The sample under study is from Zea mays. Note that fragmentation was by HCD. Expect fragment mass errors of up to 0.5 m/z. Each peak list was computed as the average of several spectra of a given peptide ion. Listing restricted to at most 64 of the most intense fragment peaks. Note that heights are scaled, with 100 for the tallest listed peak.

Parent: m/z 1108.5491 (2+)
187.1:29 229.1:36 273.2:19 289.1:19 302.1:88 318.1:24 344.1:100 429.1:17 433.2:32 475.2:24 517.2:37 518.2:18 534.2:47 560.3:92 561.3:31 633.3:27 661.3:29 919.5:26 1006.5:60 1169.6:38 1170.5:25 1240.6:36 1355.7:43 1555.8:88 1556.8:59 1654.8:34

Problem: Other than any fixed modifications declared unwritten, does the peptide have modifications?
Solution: No, none to report.

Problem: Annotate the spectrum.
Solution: 229.1 b2; 344.1 b3; 429.1 y3-NH3; 534.2 a5; 560.3 y4; 561.3 y4 M+1; 633.3 a6; 661.3 b6; 919.5 y7; 1006.5 y8; 1169.6 y9; 1170.5 y9 M+1; 1240.6 y10; 1355.7 y11; 1555.8 y13; 1556.8 y13 M+1; 1654.8 y14

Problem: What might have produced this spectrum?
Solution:
1) LDDAFVAEDAYSFLVNWLK, 99%

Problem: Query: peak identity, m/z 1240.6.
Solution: m/z 1240.6 corresponds to y10, i.e. the last 10 residues (AYSFLVNWLK), charge 1+.